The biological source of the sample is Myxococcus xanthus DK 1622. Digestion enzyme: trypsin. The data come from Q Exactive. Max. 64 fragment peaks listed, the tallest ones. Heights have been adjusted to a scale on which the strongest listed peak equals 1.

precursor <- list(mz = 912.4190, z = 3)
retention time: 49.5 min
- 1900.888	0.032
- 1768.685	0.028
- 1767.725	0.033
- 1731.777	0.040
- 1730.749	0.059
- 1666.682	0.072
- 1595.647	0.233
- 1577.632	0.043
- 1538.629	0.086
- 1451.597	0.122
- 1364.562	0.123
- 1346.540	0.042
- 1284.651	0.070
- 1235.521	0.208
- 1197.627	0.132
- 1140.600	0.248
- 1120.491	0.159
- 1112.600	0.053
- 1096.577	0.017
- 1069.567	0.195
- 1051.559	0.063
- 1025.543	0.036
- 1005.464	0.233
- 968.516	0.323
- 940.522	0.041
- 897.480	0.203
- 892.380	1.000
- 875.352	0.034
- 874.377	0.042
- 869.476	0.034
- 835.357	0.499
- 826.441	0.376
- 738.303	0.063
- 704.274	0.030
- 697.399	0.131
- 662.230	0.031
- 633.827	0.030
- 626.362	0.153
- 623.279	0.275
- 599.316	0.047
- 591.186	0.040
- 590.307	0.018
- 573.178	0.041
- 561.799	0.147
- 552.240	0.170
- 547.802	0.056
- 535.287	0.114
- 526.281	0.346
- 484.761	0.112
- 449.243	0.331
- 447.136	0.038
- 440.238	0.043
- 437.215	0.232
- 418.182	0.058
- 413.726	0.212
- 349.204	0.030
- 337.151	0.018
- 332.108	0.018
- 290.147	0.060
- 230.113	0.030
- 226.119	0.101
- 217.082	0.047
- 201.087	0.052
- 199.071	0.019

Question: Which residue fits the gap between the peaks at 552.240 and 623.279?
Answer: Measured gap 71.039 versus residue mass 71.037: a match to alanine (A).

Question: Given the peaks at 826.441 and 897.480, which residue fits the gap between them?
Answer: For a gap of 71.039, the match is alanine (A), with residue mass 71.037.

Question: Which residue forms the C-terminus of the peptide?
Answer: Residue: arginine (R).

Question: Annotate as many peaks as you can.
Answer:
* 290.147 = y2
* 437.215 = y3
* 552.240 = y4
* 623.279 = y5
* 738.303 = y6
* 835.357 = y7
* 418.182 = y7^2
* 892.380 = y8
* 1005.464 = y9
* 1120.491 = y10
* 1235.521 = y11
* 1364.562 = y12
* 1451.597 = y13
* 1538.629 = y14
* 1595.647 = y15
* 1666.682 = y16
* 1767.725 = y17
* 626.362 = b6
* 697.399 = b7
* 349.204 = b7^2
* 826.441 = b8
* 413.726 = b8^2
* 897.480 = b9
* 449.243 = b9^2
* 968.516 = b10
* 484.761 = b10^2
* 1069.567 = b11
* 535.287 = b11^2
* 1140.600 = b12
* 1197.627 = b13
* 599.316 = b13^2
* 1284.651 = b14
* 1900.888 = b20
* 874.377 = y8-H2O
* 875.352 = y8-NH3
* 1346.540 = y12-H2O
* 1577.632 = y15-H2O
* 440.238 = b9-H2O^2
* 1051.559 = b11-H2O
* 526.281 = b11-H2O^2
* 561.799 = b12-H2O^2
* 590.307 = b13-H2O^2
* 633.827 = b14-H2O^2
* 940.522 = a10
* 1112.600 = a12
* 199.071 = internal-SE-H2O
* 201.087 = internal-AE
* 217.082 = internal-SE
* 230.113 = internal-TAG
* 332.108 = internal-SED
* 447.136 = internal-SEDD

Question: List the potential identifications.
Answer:
1) RPATTVAEAATAGSSEDDLGPDADFDR, confident, 99%

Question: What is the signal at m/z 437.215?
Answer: The ion at m/z 437.215 is y3, corresponding to the last 3 residues (FDR), charge 1+.

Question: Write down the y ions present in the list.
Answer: y2, y3, y4, y5, y6, y7, y8, y9, y10, y11, y12, y13, y14, y15, y16 and y17.

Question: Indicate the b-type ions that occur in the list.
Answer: b6, b7, b8, b9, b10, b11, b12, b13, b14 and b20.

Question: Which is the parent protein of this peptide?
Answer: GYF domain-containing protein (MXAN_2752, Q1D8Q4), residues 509 to 535.